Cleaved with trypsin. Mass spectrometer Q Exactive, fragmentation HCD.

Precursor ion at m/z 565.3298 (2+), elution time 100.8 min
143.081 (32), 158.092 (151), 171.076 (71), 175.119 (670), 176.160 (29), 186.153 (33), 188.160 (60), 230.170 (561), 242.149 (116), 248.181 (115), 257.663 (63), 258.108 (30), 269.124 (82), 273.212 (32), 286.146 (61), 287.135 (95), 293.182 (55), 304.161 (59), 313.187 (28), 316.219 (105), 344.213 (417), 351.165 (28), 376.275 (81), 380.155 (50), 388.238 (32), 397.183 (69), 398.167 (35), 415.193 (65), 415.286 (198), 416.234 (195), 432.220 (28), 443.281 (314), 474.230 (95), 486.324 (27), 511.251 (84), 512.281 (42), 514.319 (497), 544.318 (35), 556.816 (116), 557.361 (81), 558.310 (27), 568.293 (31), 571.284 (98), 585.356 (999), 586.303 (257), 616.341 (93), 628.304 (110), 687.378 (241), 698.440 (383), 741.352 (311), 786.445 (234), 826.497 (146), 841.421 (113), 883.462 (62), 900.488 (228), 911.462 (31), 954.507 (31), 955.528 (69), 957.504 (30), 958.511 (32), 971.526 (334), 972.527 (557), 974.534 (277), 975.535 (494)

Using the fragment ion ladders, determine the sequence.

The precursor at m/z 565.3298, charge 2+, has a neutral mass of 1128.645 Da.

y ions: C-terminus first, starting mass water plus a proton (19.018):
y1 175.119: +156.101 = R
y2 304.161: +129.042 = E
y3 432.220: +128.059 = Q
y5 616.341: +184.121 = a gap that may be A + L/I (this step gives no order)
y6 687.378: +71.037 = A
y7 786.445: +99.067 = V
End of the y ladder to MH+: 343.21 = N with the terminal +229.16

b series from the N-terminal end, starting value H+ (1.007):
b1 344.213: +343.206 = N with the terminal +229.16
b2 443.281: +99.068 = V
b3 514.319: +71.038 = A
b4 585.356: +71.037 = A
b5 698.440: +113.084 = L/I
b6 826.497: +128.057 = Q
Step from the last b ion to MH+ less water: 285.14 = a gap that may be E + R, or V + W (this step gives no order)

The match is the peptide [+229.1629]-NVAALQER. Its calculated mass is 1128.645 Da. Caveat: nothing in these steps tells L from I.

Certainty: 0.99
Peak annotations:
mz,ion
143.081,AA internal
158.092,y1-NH3
175.119,y1
230.170,tag ion
242.149,LQ internal
258.108,QE internal
287.135,y2-NH3
304.161,y2
313.187,ALQ internal
316.219,a1
344.213,b1
415.193,y3-NH3
415.286,a2
432.220,y3
443.281,b2
486.324,a3
514.319,b3
556.816,prec-NH3 2+
557.361,a4
585.356,b4
616.341,y5
687.378,y6
698.440,b5
786.445,y7
826.497,b6